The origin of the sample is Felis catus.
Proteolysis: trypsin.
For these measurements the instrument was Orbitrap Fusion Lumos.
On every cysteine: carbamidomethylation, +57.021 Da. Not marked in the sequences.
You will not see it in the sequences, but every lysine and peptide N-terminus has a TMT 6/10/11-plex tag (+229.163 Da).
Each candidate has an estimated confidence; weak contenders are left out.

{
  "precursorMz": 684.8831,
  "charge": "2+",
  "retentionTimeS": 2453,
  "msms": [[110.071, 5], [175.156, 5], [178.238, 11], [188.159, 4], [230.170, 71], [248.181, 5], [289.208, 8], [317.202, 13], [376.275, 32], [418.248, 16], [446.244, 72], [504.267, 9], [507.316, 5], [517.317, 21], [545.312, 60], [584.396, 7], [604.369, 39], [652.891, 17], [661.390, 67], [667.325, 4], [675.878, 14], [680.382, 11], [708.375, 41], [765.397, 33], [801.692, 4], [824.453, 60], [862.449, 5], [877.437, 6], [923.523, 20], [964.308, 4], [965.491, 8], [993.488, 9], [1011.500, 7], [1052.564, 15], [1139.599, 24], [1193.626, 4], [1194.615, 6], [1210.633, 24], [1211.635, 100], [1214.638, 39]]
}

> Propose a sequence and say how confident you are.
SEVYGPMK (99%)

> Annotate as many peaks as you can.
230.170 (intact tag) | 289.208 (a1) | 317.202 (b1) | 376.275 (y1) | 418.248 (a2) | 446.244 (b2) | 507.316 (y2) | 517.317 (a3) | 545.312 (b3) | 604.369 (y3) | 661.390 (y4) | 675.878 (parent-H2O(2+)) | 680.382 (a4) | 708.375 (b4) | 765.397 (b5) | 824.453 (y5) | 862.449 (b6) | 923.523 (y6) | 965.491 (a7) | 993.488 (b7) | 1052.564 (y7)

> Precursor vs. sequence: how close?
m/z (calc) = 684.8835; error = -0.6 ppm.

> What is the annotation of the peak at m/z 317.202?
Ion: b1. m/z: 317.202. Corresponds to the first residue (S), charge 1+.

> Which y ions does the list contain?
y1, y2, y3, y4, y5, y6 and y7.

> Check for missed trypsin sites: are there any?
It has none.